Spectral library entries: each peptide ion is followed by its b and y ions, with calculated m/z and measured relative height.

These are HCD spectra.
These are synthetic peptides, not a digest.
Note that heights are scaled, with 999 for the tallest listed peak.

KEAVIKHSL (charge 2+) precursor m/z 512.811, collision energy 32
110.071   252 Imm-H
132.102   64 y(1)
219.134   404 y(2)
258.145   265 b(2)
329.182   126 b(3)
356.193   999 y(3)
384.242   58 y(7) 2+
403.748   144 b(7) 2+
428.250   173 b(4)
447.264   252 b(8) 2+
484.288   513 y(4)
541.334   261 b(5)
597.372   400 y(5)
669.429   270 b(6)
696.440   295 y(6)
767.477   850 y(7)
806.488   87 b(7)
896.520   663 y(8)

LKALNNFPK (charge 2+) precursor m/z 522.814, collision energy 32
147.113   27 y(1)
242.186   150 b(2)
244.166   184 y(2)
313.223   64 b(3)
327.700   5 b(6) 2+
391.234   41 y(3)
426.307   7 b(4)
466.272   416 y(8) 2+
505.277   43 y(4)
540.350   3 b(5)
619.320   102 y(5)
654.393   17 b(6)
732.404   192 y(6)
801.462   32 b(7)
803.441   999 y(7)
898.515   3 b(8)
931.536   56 y(8)

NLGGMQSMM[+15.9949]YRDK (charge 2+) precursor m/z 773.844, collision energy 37
147.113   163 y(1)
228.134   999 b(2)
285.156   105 b(3)
342.177   322 b(4)
418.241   119 y(3)
581.304   350 y(4)
728.340   145 y(5)
859.380   106 y(6)
946.412   534 y(7)
1074.471   146 y(8)
1319.554   277 y(11)

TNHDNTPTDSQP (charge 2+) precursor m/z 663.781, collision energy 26
116.071   953 y(1)
216.098   175 b(2)
244.129   60 y(2)
331.161   32 y(3)
353.157   46 b(3)
390.667   24 b(7) 2+
441.191   78 b(8) 2+
446.188   7 y(4)
468.184   75 b(4)
498.704   547 b(9) 2+
542.221   532 b(10) 2+
547.236   12 y(5)
582.227   136 b(5)
606.250   532 b(11) 2+
644.289   165 y(6)
683.274   999 b(6)
745.336   14 y(7)
780.327   36 b(7)
881.375   186 b(8)
996.402   425 b(9)
1083.434   230 b(10)
1211.492   952 b(11)

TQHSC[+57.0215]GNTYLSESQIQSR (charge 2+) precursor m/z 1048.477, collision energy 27
230.114   19 b(2)
367.172   198 b(3)
390.210   80 y(3)
454.204   65 b(4)
503.294   23 y(4)
614.235   31 b(5)
631.352   26 y(5)
718.384   148 y(6)
785.299   68 b(7)
847.427   57 y(7)
886.347   58 b(8)
933.924   999 y(16) 2+
997.953   27 y(17) 2+
1047.543   116 y(9)
1049.411   78 b(9)
1162.495   99 b(10)
1210.606   90 y(10)
1249.527   20 b(11)
1311.654   84 y(11)
1378.569   36 b(12)
1482.718   97 y(13)
1642.749   137 y(14)
1706.744   68 b(15)
1729.781   225 y(15)